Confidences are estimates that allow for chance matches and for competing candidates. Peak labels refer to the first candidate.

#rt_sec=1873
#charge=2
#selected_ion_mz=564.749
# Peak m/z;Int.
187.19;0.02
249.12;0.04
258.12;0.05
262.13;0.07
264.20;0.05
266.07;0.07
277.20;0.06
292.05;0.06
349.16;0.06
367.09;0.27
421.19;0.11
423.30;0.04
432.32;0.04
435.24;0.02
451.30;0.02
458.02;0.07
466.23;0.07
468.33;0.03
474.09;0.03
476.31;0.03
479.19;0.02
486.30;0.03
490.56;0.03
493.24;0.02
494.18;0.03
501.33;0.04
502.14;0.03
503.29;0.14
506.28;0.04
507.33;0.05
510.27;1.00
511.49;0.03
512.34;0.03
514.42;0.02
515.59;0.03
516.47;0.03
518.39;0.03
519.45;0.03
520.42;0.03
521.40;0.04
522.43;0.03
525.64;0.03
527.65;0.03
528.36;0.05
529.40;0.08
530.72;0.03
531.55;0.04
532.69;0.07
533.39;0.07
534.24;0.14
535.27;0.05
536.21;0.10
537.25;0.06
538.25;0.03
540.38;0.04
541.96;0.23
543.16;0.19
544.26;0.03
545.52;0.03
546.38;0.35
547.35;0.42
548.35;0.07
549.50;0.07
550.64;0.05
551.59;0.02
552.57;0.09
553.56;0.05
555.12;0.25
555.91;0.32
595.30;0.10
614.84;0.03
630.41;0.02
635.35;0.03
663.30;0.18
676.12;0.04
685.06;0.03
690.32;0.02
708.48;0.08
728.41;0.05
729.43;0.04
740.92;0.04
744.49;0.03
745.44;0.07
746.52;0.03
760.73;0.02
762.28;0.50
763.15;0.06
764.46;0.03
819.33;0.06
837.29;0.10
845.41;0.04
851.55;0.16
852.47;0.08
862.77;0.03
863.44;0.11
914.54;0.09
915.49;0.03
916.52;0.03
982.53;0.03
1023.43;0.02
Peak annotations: 266.07 y_2 +C(+57.02)S | 367.09 y_3 +T | 466.23 y_4 +V | 595.30 y_5 +E | 708.48 y_6 +I | 837.29 y_7 +E | 292.05 b_2 +(+57.02)-SF | 421.19 b_3 +E | 534.24 b_4 +I | 663.30 b_5 +E | 762.28 b_6 +V | 863.44 b_7 +T | 1023.43 b_8 +C(+57.02) | 349.16 y_3-H2O | 690.32 y_6-H2O | 819.33 y_7-H2O | 845.41 b_7-H2O | 264.20 a_2 | 555.91 p-H2O(2+) | 535.27 b_4 iso1 | 763.15 b_6 iso1
Match: (+57.02)-SFEIEVTC(+57.02)S
Confidence in the match: more likely than not
Other candidates: none close
Precursor neutral mass: 1127.483 Da

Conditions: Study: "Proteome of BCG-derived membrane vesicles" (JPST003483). The biological source of the sample is Mycobacterium tuberculosis variant bovis BCG. Experimental condition: strain: BCG; material: membrane vesicles; extract: SDS-PAGE in-gel tryptic digest. Protein digestion was performed with trypsin. Instrument = LTQ Orbitrap Velos Pro. Low-resolution MS/MS; allow 0.5 m/z on fragment masses.